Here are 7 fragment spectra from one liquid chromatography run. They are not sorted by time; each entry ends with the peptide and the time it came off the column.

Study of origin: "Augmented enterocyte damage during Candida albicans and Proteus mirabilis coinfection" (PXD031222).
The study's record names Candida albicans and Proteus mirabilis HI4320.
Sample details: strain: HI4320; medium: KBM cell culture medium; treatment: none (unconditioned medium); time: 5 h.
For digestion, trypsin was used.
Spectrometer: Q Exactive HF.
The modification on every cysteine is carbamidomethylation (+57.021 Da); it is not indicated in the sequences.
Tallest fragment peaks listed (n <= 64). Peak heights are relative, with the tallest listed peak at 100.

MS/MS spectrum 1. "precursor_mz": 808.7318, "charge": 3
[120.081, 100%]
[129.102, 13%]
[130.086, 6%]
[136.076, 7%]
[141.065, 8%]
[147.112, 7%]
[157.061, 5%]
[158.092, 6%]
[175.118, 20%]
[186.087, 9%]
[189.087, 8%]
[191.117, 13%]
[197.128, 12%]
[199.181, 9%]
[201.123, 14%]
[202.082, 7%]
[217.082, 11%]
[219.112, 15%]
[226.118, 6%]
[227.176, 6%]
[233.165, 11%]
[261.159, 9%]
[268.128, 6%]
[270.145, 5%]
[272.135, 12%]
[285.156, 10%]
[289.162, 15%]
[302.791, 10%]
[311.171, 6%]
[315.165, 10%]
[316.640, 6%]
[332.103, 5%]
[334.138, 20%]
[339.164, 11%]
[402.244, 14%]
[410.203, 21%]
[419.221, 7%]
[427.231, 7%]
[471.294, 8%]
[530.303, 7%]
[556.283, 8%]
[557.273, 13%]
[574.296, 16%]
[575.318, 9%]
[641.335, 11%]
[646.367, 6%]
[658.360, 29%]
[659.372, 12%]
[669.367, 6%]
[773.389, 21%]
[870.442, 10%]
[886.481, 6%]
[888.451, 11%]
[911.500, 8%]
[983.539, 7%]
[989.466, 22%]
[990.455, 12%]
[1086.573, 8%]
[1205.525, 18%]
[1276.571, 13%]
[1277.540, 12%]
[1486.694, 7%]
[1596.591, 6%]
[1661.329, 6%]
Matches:
1) QGVAAFISNIFASESEDQQINR: secure
Identified fragments:
[120.081, 100%] = imm(F)
[129.102, 13%] = ?
[130.086, 6%] = ?
[136.076, 7%] = ?
[141.065, 8%] = ?
[147.112, 7%] = ?
[157.061, 5%] = ?
[158.092, 6%] = a2
[175.118, 20%] = y1
[186.087, 9%] = b2
[189.087, 8%] = int(SE-CO)
[191.117, 13%] = int(AF-CO)
[197.128, 12%] = ?
[199.181, 9%] = ?
[201.123, 14%] = int(IS)
[202.082, 7%] = int(SN)
[217.082, 11%] = int(SE)
[219.112, 15%] = int(AF)
[226.118, 6%] = ?
[227.176, 6%] = ?
[233.165, 11%] = int(FI-CO)
[261.159, 9%] = int(FI)
[268.128, 6%] = b3-NH3
[270.145, 5%] = ?
[272.135, 12%] = y2-NH3
[285.156, 10%] = b3
[289.162, 15%] = y2
[302.791, 10%] = ?
[311.171, 6%] = ?
[315.165, 10%] = int(ISN)
[316.640, 6%] = ?
[332.103, 5%] = ?
[334.138, 20%] = ?
[339.164, 11%] = b4-NH3
[402.244, 14%] = y3
[410.203, 21%] = b5-NH3
[419.221, 7%] = ?
[427.231, 7%] = b5
[471.294, 8%] = ?
[530.303, 7%] = y4
[556.283, 8%] = b6-H2O
[557.273, 13%] = b6-NH3
[574.296, 16%] = b6
[575.318, 9%] = ?
[641.335, 11%] = y5-NH3
[646.367, 6%] = ?
[658.360, 29%] = y5
[659.372, 12%] = ?
[669.367, 6%] = b7-H2O
[773.389, 21%] = y6
[870.442, 10%] = b9-H2O
[886.481, 6%] = ?
[888.451, 11%] = b9
[911.500, 8%] = ?
[983.539, 7%] = b10-H2O
[989.466, 22%] = y8
[990.455, 12%] = ?
[1086.573, 8%] = ?
[1205.525, 18%] = y10
[1276.571, 13%] = y11
[1277.540, 12%] = ?
[1486.694, 7%] = ?
[1596.591, 6%] = ?
[1661.329, 6%] = ?
RT: 162.1 min

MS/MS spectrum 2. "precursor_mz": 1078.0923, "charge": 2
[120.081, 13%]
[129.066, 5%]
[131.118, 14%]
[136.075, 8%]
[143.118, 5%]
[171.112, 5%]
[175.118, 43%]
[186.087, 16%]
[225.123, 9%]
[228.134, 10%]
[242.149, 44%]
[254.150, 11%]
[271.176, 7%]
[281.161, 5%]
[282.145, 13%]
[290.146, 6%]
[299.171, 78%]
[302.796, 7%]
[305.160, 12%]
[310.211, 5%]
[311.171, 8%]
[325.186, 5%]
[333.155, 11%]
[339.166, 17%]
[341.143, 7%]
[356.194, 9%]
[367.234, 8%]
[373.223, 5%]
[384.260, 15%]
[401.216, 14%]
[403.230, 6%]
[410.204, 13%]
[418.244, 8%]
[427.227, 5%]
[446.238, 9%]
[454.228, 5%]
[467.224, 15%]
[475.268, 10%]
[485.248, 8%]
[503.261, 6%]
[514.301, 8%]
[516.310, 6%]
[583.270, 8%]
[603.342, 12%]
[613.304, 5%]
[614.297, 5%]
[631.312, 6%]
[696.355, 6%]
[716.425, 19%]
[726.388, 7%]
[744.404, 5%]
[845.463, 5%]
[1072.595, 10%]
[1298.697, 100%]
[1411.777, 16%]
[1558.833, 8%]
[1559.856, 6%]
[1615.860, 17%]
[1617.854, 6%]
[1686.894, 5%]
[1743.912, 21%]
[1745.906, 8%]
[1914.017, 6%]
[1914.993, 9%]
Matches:
1) IQGIGAGFIPENLELSLLDR: secure
Identified fragments:
[120.081, 13%] = imm(F)
[129.066, 5%] = int(GA)
[131.118, 14%] = ?
[136.075, 8%] = ?
[143.118, 5%] = int(GI-CO)
[171.112, 5%] = int(GI)
[175.118, 43%] = y1
[186.087, 16%] = int(QG)
[225.123, 9%] = b2-NH3
[228.134, 10%] = int(NL)
[242.149, 44%] = b2
[254.150, 11%] = ?
[271.176, 7%] = a3
[281.161, 5%] = b3-H2O
[282.145, 13%] = b3-NH3
[290.146, 6%] = y2
[299.171, 78%] = b3
[302.796, 7%] = ?
[305.160, 12%] = ?
[310.211, 5%] = ?
[311.171, 8%] = ?
[325.186, 5%] = ?
[333.155, 11%] = int(GAGF)
[339.166, 17%] = ?
[341.143, 7%] = int(PEN)
[356.194, 9%] = int(QGIG)
[367.234, 8%] = ?
[373.223, 5%] = ?
[384.260, 15%] = ?
[401.216, 14%] = ?
[403.230, 6%] = y3
[410.204, 13%] = ?
[418.244, 8%] = ?
[427.227, 5%] = ?
[446.238, 9%] = ?
[454.228, 5%] = int(IPEN)
[467.224, 15%] = ?
[475.268, 10%] = ?
[485.248, 8%] = ?
[503.261, 6%] = ?
[514.301, 8%] = ?
[516.310, 6%] = y4
[583.270, 8%] = int(PENLE)
[603.342, 12%] = y5
[613.304, 5%] = ?
[614.297, 5%] = ?
[631.312, 6%] = ?
[696.355, 6%] = int(PENLEL)
[716.425, 19%] = y6
[726.388, 7%] = b8-H2O
[744.404, 5%] = b8
[845.463, 5%] = y7
[1072.595, 10%] = y9
[1298.697, 100%] = y11
[1411.777, 16%] = y12
[1558.833, 8%] = y13
[1559.856, 6%] = ?
[1615.860, 17%] = y14
[1617.854, 6%] = ?
[1686.894, 5%] = y15
[1743.912, 21%] = y16
[1745.906, 8%] = ?
[1914.017, 6%] = y18
[1914.993, 9%] = ?
RT: 168.6 min

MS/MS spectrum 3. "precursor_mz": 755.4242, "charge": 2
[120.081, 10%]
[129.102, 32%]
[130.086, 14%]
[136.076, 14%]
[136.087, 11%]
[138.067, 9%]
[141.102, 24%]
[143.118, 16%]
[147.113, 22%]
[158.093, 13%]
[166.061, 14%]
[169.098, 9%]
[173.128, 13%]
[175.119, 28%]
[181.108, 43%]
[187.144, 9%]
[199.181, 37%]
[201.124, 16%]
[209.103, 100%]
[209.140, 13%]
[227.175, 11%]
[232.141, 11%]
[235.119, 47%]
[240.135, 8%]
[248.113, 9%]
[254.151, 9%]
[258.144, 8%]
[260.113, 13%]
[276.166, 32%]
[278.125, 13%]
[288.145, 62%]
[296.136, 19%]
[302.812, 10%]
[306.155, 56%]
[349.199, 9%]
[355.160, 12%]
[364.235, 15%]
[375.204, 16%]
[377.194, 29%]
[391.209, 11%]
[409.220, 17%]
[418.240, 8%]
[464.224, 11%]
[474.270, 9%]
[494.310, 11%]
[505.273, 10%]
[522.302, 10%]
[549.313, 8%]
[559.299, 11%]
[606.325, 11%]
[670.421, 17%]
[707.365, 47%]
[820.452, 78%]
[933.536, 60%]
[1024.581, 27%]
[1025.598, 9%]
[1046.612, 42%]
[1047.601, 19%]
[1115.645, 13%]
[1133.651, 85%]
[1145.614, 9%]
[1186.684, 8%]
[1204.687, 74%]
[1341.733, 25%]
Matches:
1) APHASLILTTSSVGR: secure
Identified fragments:
[120.081, 10%] = ?
[129.102, 32%] = ?
[130.086, 14%] = ?
[136.076, 14%] = ?
[136.087, 11%] = ?
[138.067, 9%] = ?
[141.102, 24%] = a2
[143.118, 16%] = ?
[147.113, 22%] = ?
[158.093, 13%] = y1-NH3
[166.061, 14%] = ?
[169.098, 9%] = b2
[173.128, 13%] = int(SL-CO)
[175.119, 28%] = y1
[181.108, 43%] = int(HA-CO)
[187.144, 9%] = ?
[199.181, 37%] = int(LI-CO)
[201.124, 16%] = int(SL)
[209.103, 100%] = int(HA)
[209.140, 13%] = ?
[227.175, 11%] = int(LI)
[232.141, 11%] = y2
[235.119, 47%] = int(PH)
[240.135, 8%] = ?
[248.113, 9%] = ?
[254.151, 9%] = ?
[258.144, 8%] = ?
[260.113, 13%] = ?
[276.166, 32%] = ?
[278.125, 13%] = int(HAS-H2O)
[288.145, 62%] = b3-H2O
[296.136, 19%] = int(HAS)
[302.812, 10%] = ?
[306.155, 56%] = b3
[349.199, 9%] = a4
[355.160, 12%] = ?
[364.235, 15%] = ?
[375.204, 16%] = ?
[377.194, 29%] = b4
[391.209, 11%] = ?
[409.220, 17%] = int(HASL)
[418.240, 8%] = y4
[464.224, 11%] = b5
[474.270, 9%] = ?
[494.310, 11%] = ?
[505.273, 10%] = y5
[522.302, 10%] = ?
[549.313, 8%] = ?
[559.299, 11%] = b6-H2O
[606.325, 11%] = y6
[670.421, 17%] = ?
[707.365, 47%] = y7
[820.452, 78%] = y8
[933.536, 60%] = y9
[1024.581, 27%] = ?
[1025.598, 9%] = ?
[1046.612, 42%] = y10
[1047.601, 19%] = ?
[1115.645, 13%] = y11-H2O
[1133.651, 85%] = y11
[1145.614, 9%] = ?
[1186.684, 8%] = y12-H2O
[1204.687, 74%] = y12
[1341.733, 25%] = y13
RT: 49.6 min

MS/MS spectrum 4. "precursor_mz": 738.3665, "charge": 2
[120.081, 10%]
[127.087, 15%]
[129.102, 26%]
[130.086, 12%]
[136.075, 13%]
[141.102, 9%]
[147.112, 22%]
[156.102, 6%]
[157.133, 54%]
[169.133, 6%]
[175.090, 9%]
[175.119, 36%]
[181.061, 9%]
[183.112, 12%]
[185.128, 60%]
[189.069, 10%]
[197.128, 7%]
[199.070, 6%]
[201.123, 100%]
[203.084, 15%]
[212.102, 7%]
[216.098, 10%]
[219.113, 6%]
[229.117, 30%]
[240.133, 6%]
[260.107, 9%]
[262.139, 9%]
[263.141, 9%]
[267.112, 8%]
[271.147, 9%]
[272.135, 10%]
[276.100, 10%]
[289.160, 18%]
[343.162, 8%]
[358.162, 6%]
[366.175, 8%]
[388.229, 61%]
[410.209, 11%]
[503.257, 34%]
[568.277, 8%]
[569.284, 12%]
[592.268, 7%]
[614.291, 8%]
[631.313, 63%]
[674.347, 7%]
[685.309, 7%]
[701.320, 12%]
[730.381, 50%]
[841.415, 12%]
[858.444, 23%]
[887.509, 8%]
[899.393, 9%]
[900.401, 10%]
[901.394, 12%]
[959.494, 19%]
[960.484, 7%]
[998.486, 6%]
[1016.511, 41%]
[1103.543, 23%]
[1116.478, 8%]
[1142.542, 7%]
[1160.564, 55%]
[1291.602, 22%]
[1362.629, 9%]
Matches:
1) IAMGSGTQVQDVNR: secure
Identified fragments:
[120.081, 10%] = ?
[127.087, 15%] = ?
[129.102, 26%] = ?
[130.086, 12%] = ?
[136.075, 13%] = ?
[141.102, 9%] = ?
[147.112, 22%] = ?
[156.102, 6%] = ?
[157.133, 54%] = a2
[169.133, 6%] = ?
[175.090, 9%] = int(AM-CO)
[175.119, 36%] = y1
[181.061, 9%] = ?
[183.112, 12%] = ?
[185.128, 60%] = b2
[189.069, 10%] = int(MG)
[197.128, 7%] = ?
[199.070, 6%] = ?
[201.123, 100%] = ?
[203.084, 15%] = int(AM)
[212.102, 7%] = ?
[216.098, 10%] = ?
[219.113, 6%] = ?
[229.117, 30%] = ?
[240.133, 6%] = ?
[260.107, 9%] = int(AMG)
[262.139, 9%] = ?
[263.141, 9%] = ?
[267.112, 8%] = ?
[271.147, 9%] = ?
[272.135, 10%] = y2-NH3
[276.100, 10%] = int(MGS)
[289.160, 18%] = y2
[343.162, 8%] = int(VQD)
[358.162, 6%] = ?
[366.175, 8%] = ?
[388.229, 61%] = y3
[410.209, 11%] = ?
[503.257, 34%] = y4
[568.277, 8%] = ?
[569.284, 12%] = ?
[592.268, 7%] = ?
[614.291, 8%] = y5-NH3
[631.313, 63%] = y5
[674.347, 7%] = ?
[685.309, 7%] = ?
[701.320, 12%] = ?
[730.381, 50%] = y6
[841.415, 12%] = y7-NH3
[858.444, 23%] = y7
[887.509, 8%] = ?
[899.393, 9%] = ?
[900.401, 10%] = ?
[901.394, 12%] = ?
[959.494, 19%] = y8
[960.484, 7%] = ?
[998.486, 6%] = y9-H2O
[1016.511, 41%] = y9
[1103.543, 23%] = y10
[1116.478, 8%] = ?
[1142.542, 7%] = y11-H2O
[1160.564, 55%] = y11
[1291.602, 22%] = y12
[1362.629, 9%] = y13
RT: 32.4 min

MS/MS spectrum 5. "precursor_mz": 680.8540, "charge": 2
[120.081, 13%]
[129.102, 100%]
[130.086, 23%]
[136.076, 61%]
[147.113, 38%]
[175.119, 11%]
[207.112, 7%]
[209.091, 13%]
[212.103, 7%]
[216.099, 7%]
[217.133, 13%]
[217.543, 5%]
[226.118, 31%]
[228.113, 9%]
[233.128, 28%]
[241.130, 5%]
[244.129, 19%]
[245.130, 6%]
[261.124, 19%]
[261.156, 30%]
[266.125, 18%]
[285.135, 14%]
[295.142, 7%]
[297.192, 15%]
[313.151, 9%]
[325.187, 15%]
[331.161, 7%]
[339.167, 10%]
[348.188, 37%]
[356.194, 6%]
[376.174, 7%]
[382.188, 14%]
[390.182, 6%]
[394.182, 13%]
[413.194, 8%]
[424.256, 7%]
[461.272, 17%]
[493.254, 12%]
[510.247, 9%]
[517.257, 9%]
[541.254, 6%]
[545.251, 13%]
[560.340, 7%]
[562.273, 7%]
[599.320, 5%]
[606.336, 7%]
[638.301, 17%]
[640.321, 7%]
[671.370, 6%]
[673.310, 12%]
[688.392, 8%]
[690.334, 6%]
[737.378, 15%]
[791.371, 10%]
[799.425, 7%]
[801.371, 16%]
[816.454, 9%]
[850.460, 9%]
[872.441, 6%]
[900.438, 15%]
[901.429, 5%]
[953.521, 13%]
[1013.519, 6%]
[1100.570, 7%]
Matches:
1) YPFHQQVLSNK: secure
Identified fragments:
[120.081, 13%] = imm(F)
[129.102, 100%] = y1-H2O
[130.086, 23%] = y1-NH3
[136.076, 61%] = imm(Y)
[147.113, 38%] = y1
[175.119, 11%] = ?
[207.112, 7%] = ?
[209.091, 13%] = ?
[212.103, 7%] = ?
[216.099, 7%] = ?
[217.133, 13%] = int(PF-CO)
[217.543, 5%] = ?
[226.118, 31%] = ?
[228.113, 9%] = ?
[233.128, 28%] = a2
[241.130, 5%] = ?
[244.129, 19%] = y2-NH3
[245.130, 6%] = int(PF)
[261.124, 19%] = b2
[261.156, 30%] = y2
[266.125, 18%] = int(HQ)
[285.135, 14%] = int(FH)
[295.142, 7%] = ?
[297.192, 15%] = ?
[313.151, 9%] = ?
[325.187, 15%] = ?
[331.161, 7%] = y3-NH3
[339.167, 10%] = ?
[348.188, 37%] = y3
[356.194, 6%] = int(QQV)
[376.174, 7%] = ?
[382.188, 14%] = int(PFH)
[390.182, 6%] = b3-H2O
[394.182, 13%] = int(HQQ)
[413.194, 8%] = int(FHQ)
[424.256, 7%] = ?
[461.272, 17%] = y4
[493.254, 12%] = int(HQQV)
[510.247, 9%] = int(PFHQ)
[517.257, 9%] = a4
[541.254, 6%] = int(FHQQ)
[545.251, 13%] = b4
[560.340, 7%] = y5
[562.273, 7%] = ?
[599.320, 5%] = y10++
[606.336, 7%] = ?
[638.301, 17%] = int(PFHQQ)
[640.321, 7%] = ?
[671.370, 6%] = y6-NH3
[673.310, 12%] = b5
[688.392, 8%] = y6
[690.334, 6%] = ?
[737.378, 15%] = int(PFHQQV)
[791.371, 10%] = ?
[799.425, 7%] = y7-NH3
[801.371, 16%] = b6
[816.454, 9%] = y7
[850.460, 9%] = ?
[872.441, 6%] = a7
[900.438, 15%] = b7
[901.429, 5%] = ?
[953.521, 13%] = y8
[1013.519, 6%] = b8
[1100.570, 7%] = ?
RT: 31.9 min

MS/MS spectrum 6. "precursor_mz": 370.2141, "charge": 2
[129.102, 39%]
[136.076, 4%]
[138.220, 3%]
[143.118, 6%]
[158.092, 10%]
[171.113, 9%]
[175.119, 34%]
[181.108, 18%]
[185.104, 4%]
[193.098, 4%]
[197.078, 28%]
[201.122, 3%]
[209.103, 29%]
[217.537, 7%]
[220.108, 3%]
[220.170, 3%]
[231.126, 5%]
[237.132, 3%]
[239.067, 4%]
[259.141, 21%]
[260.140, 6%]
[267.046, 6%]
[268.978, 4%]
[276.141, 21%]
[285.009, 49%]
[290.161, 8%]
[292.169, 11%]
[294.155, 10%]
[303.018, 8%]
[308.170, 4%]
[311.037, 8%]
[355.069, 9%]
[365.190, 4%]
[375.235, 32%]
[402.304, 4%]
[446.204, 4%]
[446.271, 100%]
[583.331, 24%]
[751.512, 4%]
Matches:
1) GVHAVTR: probable
Identified fragments:
[129.102, 39%] = a2
[136.076, 4%] = ?
[138.220, 3%] = ?
[143.118, 6%] = int(AV-CO)
[158.092, 10%] = y1-NH3
[171.113, 9%] = int(AV)
[175.119, 34%] = y1
[181.108, 18%] = int(HA-CO)
[185.104, 4%] = ?
[193.098, 4%] = ?
[197.078, 28%] = ?
[201.122, 3%] = int(VT)
[209.103, 29%] = int(HA)
[217.537, 7%] = ?
[220.108, 3%] = ?
[220.170, 3%] = ?
[231.126, 5%] = ?
[237.132, 3%] = int(VH)
[239.067, 4%] = ?
[259.141, 21%] = y2-NH3
[260.140, 6%] = ?
[267.046, 6%] = ?
[268.978, 4%] = ?
[276.141, 21%] = ?
[285.009, 49%] = ?
[290.161, 8%] = ?
[292.169, 11%] = y5++
[294.155, 10%] = b3
[303.018, 8%] = ?
[308.170, 4%] = int(VHA)
[311.037, 8%] = ?
[355.069, 9%] = ?
[365.190, 4%] = b4
[375.235, 32%] = y3
[402.304, 4%] = ?
[446.204, 4%] = ?
[446.271, 100%] = y4
[583.331, 24%] = y5
[751.512, 4%] = ?
RT: 15.6 min

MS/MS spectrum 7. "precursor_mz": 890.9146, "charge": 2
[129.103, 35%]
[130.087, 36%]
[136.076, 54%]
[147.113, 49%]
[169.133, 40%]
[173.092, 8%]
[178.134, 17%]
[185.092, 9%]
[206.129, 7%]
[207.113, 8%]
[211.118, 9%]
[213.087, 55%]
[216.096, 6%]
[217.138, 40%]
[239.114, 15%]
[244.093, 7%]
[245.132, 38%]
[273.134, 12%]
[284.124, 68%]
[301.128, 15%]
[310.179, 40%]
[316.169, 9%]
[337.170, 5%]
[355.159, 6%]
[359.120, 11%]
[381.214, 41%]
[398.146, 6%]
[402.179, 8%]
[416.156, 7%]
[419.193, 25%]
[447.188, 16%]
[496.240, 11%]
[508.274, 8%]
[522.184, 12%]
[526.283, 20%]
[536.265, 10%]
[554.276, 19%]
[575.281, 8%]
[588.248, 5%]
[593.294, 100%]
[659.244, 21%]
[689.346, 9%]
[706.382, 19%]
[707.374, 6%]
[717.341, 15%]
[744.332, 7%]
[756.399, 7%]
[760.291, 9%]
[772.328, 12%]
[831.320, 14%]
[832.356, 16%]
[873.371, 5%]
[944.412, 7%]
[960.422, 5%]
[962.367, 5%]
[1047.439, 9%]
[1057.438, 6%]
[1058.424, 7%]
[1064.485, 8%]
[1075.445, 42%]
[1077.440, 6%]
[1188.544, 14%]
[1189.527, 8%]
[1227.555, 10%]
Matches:
1) LMATHYDQDIPDAYK: secure
Identified fragments:
[129.103, 35%] = y1-H2O
[130.087, 36%] = y1-NH3
[136.076, 54%] = imm(Y)
[147.113, 49%] = y1
[169.133, 40%] = ?
[173.092, 8%] = int(AT)
[178.134, 17%] = ?
[185.092, 9%] = int(PD-CO)
[206.129, 7%] = ?
[207.113, 8%] = ?
[211.118, 9%] = int(TH-CO)
[213.087, 55%] = int(PD)
[216.096, 6%] = ?
[217.138, 40%] = a2
[239.114, 15%] = int(TH)
[244.093, 7%] = int(DQ)
[245.132, 38%] = b2
[273.134, 12%] = int(HY-CO)
[284.124, 68%] = int(PDA)
[301.128, 15%] = int(HY)
[310.179, 40%] = y2
[316.169, 9%] = b3
[337.170, 5%] = ?
[355.159, 6%] = ?
[359.120, 11%] = int(DQD)
[381.214, 41%] = y3
[398.146, 6%] = ?
[402.179, 8%] = int(THY)
[416.156, 7%] = int(HYD)
[419.193, 25%] = ?
[447.188, 16%] = int(PDAY)
[496.240, 11%] = y4
[508.274, 8%] = ?
[522.184, 12%] = int(YDQD)
[526.283, 20%] = a5
[536.265, 10%] = b5-H2O
[554.276, 19%] = b5
[575.281, 8%] = y5-H2O
[588.248, 5%] = ?
[593.294, 100%] = y5
[659.244, 21%] = ?
[689.346, 9%] = y6-NH3
[706.382, 19%] = y6
[707.374, 6%] = ?
[717.341, 15%] = b6
[744.332, 7%] = ?
[756.399, 7%] = ?
[760.291, 9%] = ?
[772.328, 12%] = ?
[831.320, 14%] = ?
[832.356, 16%] = b7
[873.371, 5%] = ?
[944.412, 7%] = ?
[960.422, 5%] = b8
[962.367, 5%] = ?
[1047.439, 9%] = ?
[1057.438, 6%] = b9-H2O
[1058.424, 7%] = b9-NH3
[1064.485, 8%] = y9
[1075.445, 42%] = b9
[1077.440, 6%] = ?
[1188.544, 14%] = b10
[1189.527, 8%] = ?
[1227.555, 10%] = y10
RT: 61.9 min